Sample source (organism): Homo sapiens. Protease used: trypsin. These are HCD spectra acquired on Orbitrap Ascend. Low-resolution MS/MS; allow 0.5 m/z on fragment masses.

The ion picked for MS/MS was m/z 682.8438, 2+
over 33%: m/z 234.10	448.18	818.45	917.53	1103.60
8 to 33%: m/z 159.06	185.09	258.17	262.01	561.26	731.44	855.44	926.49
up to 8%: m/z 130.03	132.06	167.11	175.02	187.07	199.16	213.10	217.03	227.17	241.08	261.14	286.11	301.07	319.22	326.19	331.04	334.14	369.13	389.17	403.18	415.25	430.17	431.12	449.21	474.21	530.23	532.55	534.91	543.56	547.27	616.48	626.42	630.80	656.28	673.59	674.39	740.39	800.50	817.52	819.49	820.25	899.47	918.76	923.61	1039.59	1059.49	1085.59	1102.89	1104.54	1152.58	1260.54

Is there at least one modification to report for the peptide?
Yes. Modification list: a heavy SILAC label on R12.

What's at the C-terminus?
Arginine (R).

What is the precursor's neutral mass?
Taking the proton mass 1.00728 off the m/z and then multiplying by 2 gives 1363.673 Da.

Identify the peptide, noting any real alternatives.
NFWVSGLSSTTR(+10) - secure

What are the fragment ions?
- 185.09: y1+
- 286.11: y2+
- 474.21: y4+
- 561.26: y5+
- 731.44: y7+
- 818.45: y8+
- 917.53: y9+
- 1103.60: y10+
- 262.01: b2+
- 448.18: b3+
- 547.27: b4+
- 167.11: y1-H2O+
- 369.13: y3-H2O+
- 656.28: y6-H2O+
- 800.50: y8-H2O+
- 899.47: y9-H2O+
- 1085.59: y10-H2O+
- 430.17: b3-H2O+
- 431.12: b3-NH3+
- 530.23: b4-NH3+
- 234.10: a2+
- 1152.58: a11+
- 159.06: W immonium
- 449.21: b3+ iso1
- 819.49: y8+ iso1
- 1104.54: y10+ iso1

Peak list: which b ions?
b2, b3 and b4.

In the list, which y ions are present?
y1, y2, y4, y5, y7, y8, y9 and y10.